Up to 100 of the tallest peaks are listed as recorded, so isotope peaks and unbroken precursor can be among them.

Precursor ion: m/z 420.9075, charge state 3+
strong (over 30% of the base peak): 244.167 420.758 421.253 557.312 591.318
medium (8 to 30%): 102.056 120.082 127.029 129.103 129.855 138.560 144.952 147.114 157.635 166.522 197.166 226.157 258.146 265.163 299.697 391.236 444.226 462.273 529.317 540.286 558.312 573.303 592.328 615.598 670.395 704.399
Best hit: KEWILEAFPK
ID confidence: 99%
Alternatives: nothing close
Mods: none; Elemental formula: C62H93N13O15; Monoisotopic mass: 1259.6914 Da; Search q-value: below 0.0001; From protein: Mobilization protein (C3Y92_20595, A0A4P6HVX8); Position in protein: 75-84; Order taken from the database: K1-E2
Marked peaks:
  244.167 y2
  557.312 b4
  591.318 y5
  462.273 y4
  444.226 b3
  120.082 immonium F
  573.303 y5-H2O
  147.114 y1
  102.056 immonium E
  258.146 b2
  704.399 y6
  129.103 y1-H2O
  391.236 y3
  670.395 b5
  529.317 a4
  540.286 b4-NH3
  558.312 b4 isotope
  226.157 y2-H2O

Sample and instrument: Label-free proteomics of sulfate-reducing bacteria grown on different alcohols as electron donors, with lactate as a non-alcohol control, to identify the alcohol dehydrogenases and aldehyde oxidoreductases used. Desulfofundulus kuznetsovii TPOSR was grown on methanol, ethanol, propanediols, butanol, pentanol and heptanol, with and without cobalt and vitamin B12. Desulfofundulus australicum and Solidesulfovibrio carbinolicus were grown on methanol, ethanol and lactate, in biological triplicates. Recorded for this sample: material: cells; genotype: wild type; treatment: electron donor: methanol; dose: 20 mM; medium: sulfate basal medium with cobalt and vitamin B12; time: mid-exponential phase. The enzyme used for digestion was trypsin. Fragmentation was carried out by HCD, with Orbitrap Exploris 480 as the instrument.